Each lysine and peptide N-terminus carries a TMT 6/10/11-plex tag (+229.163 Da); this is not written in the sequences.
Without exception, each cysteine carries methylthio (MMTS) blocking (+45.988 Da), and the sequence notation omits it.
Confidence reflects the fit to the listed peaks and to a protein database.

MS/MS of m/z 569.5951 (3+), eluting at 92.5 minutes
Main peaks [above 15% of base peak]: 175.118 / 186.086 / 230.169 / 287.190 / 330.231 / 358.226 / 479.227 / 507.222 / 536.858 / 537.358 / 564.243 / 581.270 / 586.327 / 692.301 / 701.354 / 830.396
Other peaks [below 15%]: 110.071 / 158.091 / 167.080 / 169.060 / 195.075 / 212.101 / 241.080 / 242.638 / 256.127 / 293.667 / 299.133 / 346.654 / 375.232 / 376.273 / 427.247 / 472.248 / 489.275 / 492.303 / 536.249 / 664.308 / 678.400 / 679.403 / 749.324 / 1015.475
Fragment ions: 175.118 (y1 +R); 375.232 (y3 +SL); 489.275 (y4 +N); 586.327 (y5 +P); 293.667 (y5++); 701.354 (y6 +D); 830.396 (y7 +E); 1015.475 (y9 +GQ); 287.190 (b1 +G); 358.226 (b2 +A); 507.222 (b3 +C); 564.243 (b4 +G); 692.301 (b5 +Q); 749.324 (b6 +G); 158.091 (y1-NH3); 472.248 (y4-NH3); 330.231 (a2); 479.227 (a3); 536.249 (a4); 664.308 (a5); 186.086 (int GQ); 212.101 (int PN); 299.133 (int PNS); 230.169 (cleaved tag)
First choice: GACGQGQEDPNSLR, 99%
Modified residues: only the fixed ones; Calculated mass: 1705.7715 Da; Precursor mass error: -4.7 ppm; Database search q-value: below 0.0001; Residues the ladder does not order: S12-L13

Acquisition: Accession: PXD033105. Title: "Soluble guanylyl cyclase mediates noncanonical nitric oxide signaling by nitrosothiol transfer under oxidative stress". Species in the dataset: Mus musculus and Rattus norvegicus. Protease used: trypsin. Instrument: Q Exactive HF.